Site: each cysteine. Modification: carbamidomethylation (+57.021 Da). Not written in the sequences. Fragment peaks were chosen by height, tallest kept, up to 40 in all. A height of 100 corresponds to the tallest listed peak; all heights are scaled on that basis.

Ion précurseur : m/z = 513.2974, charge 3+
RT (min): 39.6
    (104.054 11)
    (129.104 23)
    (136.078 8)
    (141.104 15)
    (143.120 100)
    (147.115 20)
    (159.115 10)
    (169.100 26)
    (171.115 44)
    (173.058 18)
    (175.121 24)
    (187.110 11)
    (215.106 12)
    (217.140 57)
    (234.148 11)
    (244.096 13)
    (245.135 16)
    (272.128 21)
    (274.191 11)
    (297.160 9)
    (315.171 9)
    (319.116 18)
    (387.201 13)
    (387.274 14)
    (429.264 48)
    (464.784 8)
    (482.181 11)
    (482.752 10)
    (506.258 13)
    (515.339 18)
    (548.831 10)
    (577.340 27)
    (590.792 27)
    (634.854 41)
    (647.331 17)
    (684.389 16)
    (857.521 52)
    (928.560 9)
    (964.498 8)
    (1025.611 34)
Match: GLVDGAPAPIKEGVSK
Match confidence: almost certain, 99%
Elemental formula: C68H116N18O22
Error: +12.5 ppm
Protein match: Large ribosomal subunit protein bL12 (rplL, A0AAW9K7U4)
Organism: Carnobacterium maltaromaticum
Stretches of unproven order: G1-L2, P9-V14
Identified fragments: y1-18 at 129.104, internal-AP-28 at 141.104, a2 at 143.120, y1 at 147.115, internal-AP at 169.100, b2 at 171.115, internal-DG at 173.058, y4-17^2 at 187.110, internal-VD at 215.106, y2 at 234.148, internal-DGA at 244.096, internal-VDG at 272.128, internal-GAPA at 297.160, internal-KEG at 315.171, y8^2 at 429.264, y9^2 at 464.784, y11^2 at 548.831, y12^2 at 577.340, y13^2 at 634.854, y14^2 at 684.389, y8 at 857.521, y9 at 928.560, y10 at 1025.611

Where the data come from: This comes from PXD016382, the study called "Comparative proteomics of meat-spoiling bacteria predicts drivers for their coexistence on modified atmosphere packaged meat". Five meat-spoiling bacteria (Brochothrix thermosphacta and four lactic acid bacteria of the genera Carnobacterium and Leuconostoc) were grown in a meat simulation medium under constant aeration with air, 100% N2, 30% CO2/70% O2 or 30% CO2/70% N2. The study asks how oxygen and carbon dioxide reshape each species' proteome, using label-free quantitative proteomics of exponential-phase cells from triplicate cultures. Recorded for this sample: material: bacterial cells; medium: meat simulation medium; time: exponential growth phase. The peptides result from digestion with trypsin. The mass spectrometer used was Q Exactive HF-X, with HCD as the fragmentation method.